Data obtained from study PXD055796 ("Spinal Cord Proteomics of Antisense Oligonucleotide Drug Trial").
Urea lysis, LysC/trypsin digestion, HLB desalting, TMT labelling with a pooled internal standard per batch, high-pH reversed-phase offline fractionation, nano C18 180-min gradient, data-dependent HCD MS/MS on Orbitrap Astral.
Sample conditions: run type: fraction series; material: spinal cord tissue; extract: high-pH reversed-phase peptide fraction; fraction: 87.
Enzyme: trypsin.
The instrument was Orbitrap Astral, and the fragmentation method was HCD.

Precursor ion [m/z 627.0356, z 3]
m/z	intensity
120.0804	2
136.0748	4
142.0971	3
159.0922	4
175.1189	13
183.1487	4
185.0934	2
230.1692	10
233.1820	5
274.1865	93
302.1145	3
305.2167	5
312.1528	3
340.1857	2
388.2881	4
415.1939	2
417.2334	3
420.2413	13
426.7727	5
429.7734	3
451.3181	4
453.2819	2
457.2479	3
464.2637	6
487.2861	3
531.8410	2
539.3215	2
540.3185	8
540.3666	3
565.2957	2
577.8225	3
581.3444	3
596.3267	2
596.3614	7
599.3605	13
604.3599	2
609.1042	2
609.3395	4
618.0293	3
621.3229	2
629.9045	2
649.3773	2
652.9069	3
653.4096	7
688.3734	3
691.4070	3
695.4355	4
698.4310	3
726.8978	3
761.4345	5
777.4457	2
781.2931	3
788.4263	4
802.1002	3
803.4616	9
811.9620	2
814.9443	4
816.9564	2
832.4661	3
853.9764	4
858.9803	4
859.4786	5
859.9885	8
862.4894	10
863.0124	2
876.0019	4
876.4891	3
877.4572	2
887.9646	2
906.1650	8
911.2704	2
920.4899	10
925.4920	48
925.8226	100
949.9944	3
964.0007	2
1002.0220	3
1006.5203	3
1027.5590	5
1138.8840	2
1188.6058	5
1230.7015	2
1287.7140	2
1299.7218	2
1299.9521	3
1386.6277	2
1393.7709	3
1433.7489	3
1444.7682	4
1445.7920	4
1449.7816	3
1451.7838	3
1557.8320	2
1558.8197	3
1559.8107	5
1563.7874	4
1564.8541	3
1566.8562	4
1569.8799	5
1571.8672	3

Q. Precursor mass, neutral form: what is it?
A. 1878.085 Da, where the mass equals 3 times (m/z − 1.00728).

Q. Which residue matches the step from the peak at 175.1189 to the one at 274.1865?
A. Gap of 99.0676 observed, consistent with residue mass 99.0684 for valine (V).

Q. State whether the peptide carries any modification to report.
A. Yes - a TMTpro tag on the N-terminus and a TMTpro tag on K2.

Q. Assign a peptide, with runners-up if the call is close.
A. [+304.2071]-DK[+304.2071]PLELWDVR
P(correct): 99%
Close rivals: none

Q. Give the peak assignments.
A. 274.1865 y(2), 175.1189 y(1), 420.2413 b(1), 803.4616 b(8)^2, 596.3614 b(5)^2, 1027.5590 y(8), 426.7727 b(2)^2, 305.2167 cleaved tag, 159.0922 Imm-W, 688.3734 y(5), 652.9069 b(6)^2, 457.2479 y(7)-NH3^2, 340.1857 internal-PLE, 415.1939 internal-LWD, 531.8410 b(4)^2

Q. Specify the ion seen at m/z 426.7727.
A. The signal at m/z 426.7727 is annotated b(2)^2: the first 2 residues (DK), charge 2+.

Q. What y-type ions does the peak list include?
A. y1, y2, y5 and y8.